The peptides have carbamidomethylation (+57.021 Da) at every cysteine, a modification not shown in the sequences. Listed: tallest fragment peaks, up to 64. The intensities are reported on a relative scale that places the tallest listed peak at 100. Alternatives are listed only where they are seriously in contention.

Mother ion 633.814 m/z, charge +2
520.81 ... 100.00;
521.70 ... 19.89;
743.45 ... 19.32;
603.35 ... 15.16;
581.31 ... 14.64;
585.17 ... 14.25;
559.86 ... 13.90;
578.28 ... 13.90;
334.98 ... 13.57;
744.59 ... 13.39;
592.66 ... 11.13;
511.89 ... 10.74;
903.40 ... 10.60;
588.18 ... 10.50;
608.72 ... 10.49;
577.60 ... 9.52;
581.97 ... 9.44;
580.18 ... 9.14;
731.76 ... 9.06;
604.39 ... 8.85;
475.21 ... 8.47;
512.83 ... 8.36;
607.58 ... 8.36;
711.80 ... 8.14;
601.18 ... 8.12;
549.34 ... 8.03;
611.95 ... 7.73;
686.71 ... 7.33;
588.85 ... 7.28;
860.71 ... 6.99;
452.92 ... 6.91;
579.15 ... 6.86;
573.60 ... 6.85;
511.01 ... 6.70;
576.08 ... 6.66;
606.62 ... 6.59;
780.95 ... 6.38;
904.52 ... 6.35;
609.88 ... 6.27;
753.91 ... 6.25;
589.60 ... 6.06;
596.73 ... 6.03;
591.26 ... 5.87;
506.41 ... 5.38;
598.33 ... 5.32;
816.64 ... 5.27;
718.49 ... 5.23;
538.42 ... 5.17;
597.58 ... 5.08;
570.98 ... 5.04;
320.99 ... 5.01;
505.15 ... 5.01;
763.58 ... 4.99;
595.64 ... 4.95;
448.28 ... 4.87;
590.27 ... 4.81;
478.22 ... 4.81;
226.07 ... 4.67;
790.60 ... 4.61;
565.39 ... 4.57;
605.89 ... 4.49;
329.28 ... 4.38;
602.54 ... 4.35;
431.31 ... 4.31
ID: LLHCGHTICR, 99%
Chemical formula: C52H87N19O14S2
Intensity explained: 32%
Bonds covered: 7 of 9
From protein: E3 ubiquitin-protein ligase TRIM32 (TRIM32, Q13049)
Location: 36-45
Taxon: Homo sapiens
Ions assigned:
520.81 ... 100.00 y_8^2;
521.70 ... 19.89 ?;
743.45 ... 19.32 y_6;
603.35 ... 15.16 ?;
581.31 ... 14.64 b_5;
585.17 ... 14.25 ?;
559.86 ... 13.90 ?;
578.28 ... 13.90 ?;
334.98 ... 13.57 y_2 or y_5-18^2;
744.59 ... 13.39 ?;
592.66 ... 11.13 ?;
511.89 ... 10.74 ?;
903.40 ... 10.60 y_7;
588.18 ... 10.50 ?;
608.72 ... 10.49 ?;
577.60 ... 9.52 y_9^2;
581.97 ... 9.44 ?;
580.18 ... 9.14 ?;
731.76 ... 9.06 ?;
604.39 ... 8.85 ?;
475.21 ... 8.47 ?;
512.83 ... 8.36 ?;
607.58 ... 8.36 ?;
711.80 ... 8.14 ?;
601.18 ... 8.12 ?;
549.34 ... 8.03 y_4;
611.95 ... 7.73 ?;
686.71 ... 7.33 ?;
588.85 ... 7.28 ?;
860.71 ... 6.99 ?;
452.92 ... 6.91 ?;
579.15 ... 6.86 ?;
573.60 ... 6.85 ?;
511.01 ... 6.70 ?;
576.08 ... 6.66 ?;
606.62 ... 6.59 ?;
780.95 ... 6.38 ?;
904.52 ... 6.35 ?;
609.88 ... 6.27 ?;
753.91 ... 6.25 ?;
589.60 ... 6.06 ?;
596.73 ... 6.03 ?;
591.26 ... 5.87 ?;
506.41 ... 5.38 b_4-18;
598.33 ... 5.32 ?;
816.64 ... 5.27 ?;
718.49 ... 5.23 b_6;
538.42 ... 5.17 ?;
597.58 ... 5.08 ?;
570.98 ... 5.04 ?;
320.99 ... 5.01 ?;
505.15 ... 5.01 ?;
763.58 ... 4.99 ?;
595.64 ... 4.95 ?;
448.28 ... 4.87 y_3;
590.27 ... 4.81 ?;
478.22 ... 4.81 ?;
226.07 ... 4.67 ?;
790.60 ... 4.61 ?;
565.39 ... 4.57 ?;
605.89 ... 4.49 ?;
329.28 ... 4.38 ?;
602.54 ... 4.35 ?;
431.31 ... 4.31 y_3-17

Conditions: Species: Homo sapiens. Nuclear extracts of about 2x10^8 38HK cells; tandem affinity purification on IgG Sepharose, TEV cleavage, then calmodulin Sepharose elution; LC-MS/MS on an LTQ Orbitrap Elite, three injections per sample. The sample: strain: 38HK (HPV38 E6/E7-transformed keratinocytes); material: nuclear protein extract; extract: tandem affinity purification (IgG then calmodulin). The proteins underwent trypsin digestion. Spectra were acquired by CID fragmentation; the instrument was LTQ Orbitrap Elite. The fragment scans are low resolution (about ±0.5 m/z).